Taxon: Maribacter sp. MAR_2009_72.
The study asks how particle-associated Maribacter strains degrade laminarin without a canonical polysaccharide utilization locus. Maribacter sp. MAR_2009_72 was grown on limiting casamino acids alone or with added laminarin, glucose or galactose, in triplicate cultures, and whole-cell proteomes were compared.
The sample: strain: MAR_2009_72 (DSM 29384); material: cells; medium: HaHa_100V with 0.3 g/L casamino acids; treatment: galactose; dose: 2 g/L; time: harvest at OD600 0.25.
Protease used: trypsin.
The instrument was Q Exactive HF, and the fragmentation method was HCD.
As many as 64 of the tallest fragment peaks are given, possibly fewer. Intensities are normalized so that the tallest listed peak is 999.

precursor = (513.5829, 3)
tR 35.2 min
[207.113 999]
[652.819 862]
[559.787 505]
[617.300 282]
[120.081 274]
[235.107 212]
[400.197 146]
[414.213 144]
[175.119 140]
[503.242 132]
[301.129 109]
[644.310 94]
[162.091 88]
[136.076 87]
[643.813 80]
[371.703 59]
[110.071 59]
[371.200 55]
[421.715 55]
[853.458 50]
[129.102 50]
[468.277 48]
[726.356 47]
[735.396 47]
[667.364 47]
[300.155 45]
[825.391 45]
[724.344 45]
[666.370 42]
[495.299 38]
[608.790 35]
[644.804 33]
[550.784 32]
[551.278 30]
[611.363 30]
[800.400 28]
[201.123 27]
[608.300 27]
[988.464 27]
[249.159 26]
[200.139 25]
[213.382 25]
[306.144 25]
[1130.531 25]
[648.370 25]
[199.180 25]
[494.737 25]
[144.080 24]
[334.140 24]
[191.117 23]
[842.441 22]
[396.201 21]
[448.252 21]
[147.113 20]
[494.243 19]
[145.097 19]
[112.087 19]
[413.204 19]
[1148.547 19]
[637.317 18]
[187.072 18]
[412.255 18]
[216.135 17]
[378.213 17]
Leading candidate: SFADLYTSGEHRR [very strong, 99%]
Mods: none
Molecular formula: C66H99N21O22
Monoisotopic mass: 1537.7274 Da
Precursor error: -0.3 ppm
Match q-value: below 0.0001
Source protein: Uncharacterized conserved protein, tellurite resistance protein B (TerB) family (SAMN05192540_1500, A0A1H4M2X3)
Location: 2-14
Precursor neutral mass: 1537.727 Da
Order not shown by the fragments: T7-E10, H11-R12
Ions assigned: y1 (175.119); y3 (468.277); y7(2+) (421.715); y8(2+) (503.242); y9(2+) (559.787); y10(2+) (617.300); y11(2+) (652.819); y12(2+) (726.356); b2 (235.107); b3 (306.144); y5-NH3 (637.317); y6-NH3 (724.344); y7-NH3 (825.391); y7-NH3(2+) (413.204); y8-NH3 (988.464); y8-H2O(2+) (494.243); y8-NH3(2+) (494.737); y9-H2O(2+) (550.784); y9-NH3(2+) (551.278); y10-H2O(2+) (608.300); y10-NH3(2+) (608.790); y11-H2O(2+) (643.813); y11-NH3(2+) (644.310); a2 (207.113); internal AD (187.072); internal ADL (300.155); internal FAD (334.140); immonium H (110.071); immonium R-NH3 (112.087); immonium F (120.081); immonium Y (136.076)